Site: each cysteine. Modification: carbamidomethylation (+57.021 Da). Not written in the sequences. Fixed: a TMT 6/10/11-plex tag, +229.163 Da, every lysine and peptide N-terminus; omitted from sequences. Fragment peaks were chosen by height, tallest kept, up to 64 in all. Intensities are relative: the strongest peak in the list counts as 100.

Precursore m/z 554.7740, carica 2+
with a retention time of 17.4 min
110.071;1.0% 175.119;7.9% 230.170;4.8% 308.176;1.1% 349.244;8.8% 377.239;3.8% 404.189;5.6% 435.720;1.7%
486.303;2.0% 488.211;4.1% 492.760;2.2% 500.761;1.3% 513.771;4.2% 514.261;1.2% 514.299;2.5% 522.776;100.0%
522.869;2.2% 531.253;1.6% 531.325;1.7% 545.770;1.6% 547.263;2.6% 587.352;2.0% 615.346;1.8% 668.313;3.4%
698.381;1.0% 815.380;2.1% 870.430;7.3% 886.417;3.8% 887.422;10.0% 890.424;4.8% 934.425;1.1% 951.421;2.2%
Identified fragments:
ion	m/z
y1 +R	175.12
b1 +F	377.24
b2 +H	514.30
b3 +T	615.35
b6 +M[Oxidation]GD	934.43
y5-CH4SO	531.25
y6-CH4SO	668.31
b4-CH4SO	698.38
b6-CH4SO	870.43
a1	349.24
a2	486.30
a3	587.35
prec-CH4SO 2+	522.78
prec-H2O 2+	545.77
immonium H	110.07
intact tag	230.17
Ranking:
- FHTM[Oxidation]GDR - 98%
Chemical formula: C44[13C]4H74N13[15N]O14S; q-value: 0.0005; Measured neutral mass: 1107.533 Da

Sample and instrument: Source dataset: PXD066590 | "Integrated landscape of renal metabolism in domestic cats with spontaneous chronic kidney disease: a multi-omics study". Organism of origin: Felis catus. Experimental condition: material: kidney medulla. The protease used was trypsin. The mass spectrometer used for acquisition was Orbitrap Fusion Lumos.